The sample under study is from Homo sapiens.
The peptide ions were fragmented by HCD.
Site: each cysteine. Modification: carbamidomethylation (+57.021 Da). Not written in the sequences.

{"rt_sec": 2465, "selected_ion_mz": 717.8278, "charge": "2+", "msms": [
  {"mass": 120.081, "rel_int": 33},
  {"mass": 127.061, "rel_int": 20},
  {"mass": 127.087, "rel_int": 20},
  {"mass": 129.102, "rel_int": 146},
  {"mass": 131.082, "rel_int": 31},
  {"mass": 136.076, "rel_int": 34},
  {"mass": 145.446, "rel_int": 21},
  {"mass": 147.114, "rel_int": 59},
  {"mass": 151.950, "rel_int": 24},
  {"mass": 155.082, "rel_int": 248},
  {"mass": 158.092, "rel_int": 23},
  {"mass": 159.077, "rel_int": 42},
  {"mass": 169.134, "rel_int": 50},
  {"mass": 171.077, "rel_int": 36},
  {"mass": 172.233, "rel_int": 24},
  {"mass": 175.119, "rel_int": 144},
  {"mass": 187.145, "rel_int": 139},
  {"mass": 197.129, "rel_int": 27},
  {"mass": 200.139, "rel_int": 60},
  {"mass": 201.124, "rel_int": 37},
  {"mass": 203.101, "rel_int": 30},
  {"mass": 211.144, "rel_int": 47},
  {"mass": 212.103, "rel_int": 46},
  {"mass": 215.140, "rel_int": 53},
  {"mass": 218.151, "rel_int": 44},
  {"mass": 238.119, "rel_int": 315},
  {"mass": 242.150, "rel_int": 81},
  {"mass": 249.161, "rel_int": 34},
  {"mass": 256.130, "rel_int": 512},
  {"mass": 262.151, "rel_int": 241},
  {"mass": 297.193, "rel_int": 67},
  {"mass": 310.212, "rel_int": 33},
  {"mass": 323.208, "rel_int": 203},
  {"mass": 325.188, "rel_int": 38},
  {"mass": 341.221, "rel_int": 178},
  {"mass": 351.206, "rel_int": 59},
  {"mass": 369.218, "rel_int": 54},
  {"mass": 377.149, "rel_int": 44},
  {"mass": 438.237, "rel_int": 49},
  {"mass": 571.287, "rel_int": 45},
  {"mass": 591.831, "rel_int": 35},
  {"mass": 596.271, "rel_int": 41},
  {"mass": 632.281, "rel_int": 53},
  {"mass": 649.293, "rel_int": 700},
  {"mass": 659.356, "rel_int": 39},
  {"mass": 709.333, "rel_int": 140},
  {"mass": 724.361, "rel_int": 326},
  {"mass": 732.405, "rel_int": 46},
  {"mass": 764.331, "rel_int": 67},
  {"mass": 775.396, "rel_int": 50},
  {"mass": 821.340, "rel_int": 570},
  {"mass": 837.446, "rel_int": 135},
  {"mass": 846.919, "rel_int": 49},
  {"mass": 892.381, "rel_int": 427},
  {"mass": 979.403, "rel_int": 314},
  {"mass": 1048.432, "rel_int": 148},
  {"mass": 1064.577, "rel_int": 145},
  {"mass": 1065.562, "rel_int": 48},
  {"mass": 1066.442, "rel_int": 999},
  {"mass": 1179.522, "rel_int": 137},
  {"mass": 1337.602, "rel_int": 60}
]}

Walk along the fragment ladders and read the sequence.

Neutral mass 1433.641 Da (precursor m/z 717.8278, 2+).

With water plus a proton (19.018) as the starting point, the y ladder from the C-terminus reads:
y1 175.119: +156.101 = R
y2 262.151: +87.032 = S
y(n) 649.293: +387.142 = an unread stretch
y(n) 764.331: +115.038 = D
y(n) 821.340: +57.009 = G
y(n) 892.381: +71.041 = A
y(n) 979.403: +87.022 = S
y(n) 1066.442: +87.039 = S
y(n) 1179.522: +113.080 = L/I
y(n) 1337.602: +158.080 = a gap (could be A + S, or G + T, in either order)
What is left from the last y ion to MH+: 97.05 = P

b-ion ladder, read starting at the N-terminus, from a single proton (1.007):
b2 155.082: +154.075 = a gap (could be G + P, in either order)
b3 256.130: +101.048 = T
b4 369.218: +113.088 = L/I

b 155.082 plus y 1337.602 differs from the neutral mass plus two protons by 57.03 = G

Putting the steps together: PGTLSSAGD(387.142 Da)SR. This is not a full sequence. Each L may be isoleucine.

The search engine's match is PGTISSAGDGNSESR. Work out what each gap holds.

387.142 = GNSE (calculated 387.139)
Its calculated mass is 1433.638 Da, and the precursor gives 1433.641.

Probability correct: 0.99
Annotated peaks:
a2 127.09
GT-CO internal 131.08
b2 155.08
y1-NH3 158.09
GT internal 159.08
y1 175.12
TI-CO internal 187.15
TI-H2O internal 197.13
IS internal 201.12
TI internal 215.14
b3-H2O 238.12
b3 256.13
y2 262.15
a4 341.22
b4-H2O 351.21
b4 369.22
b5-H2O 438.24
y13-NH3(2+) 632.28
y6 649.29
y7 764.33
y8 821.34
y9 892.38
y10 979.40
y11-H2O 1048.43
y11 1066.44
y12 1179.52
y14 1337.60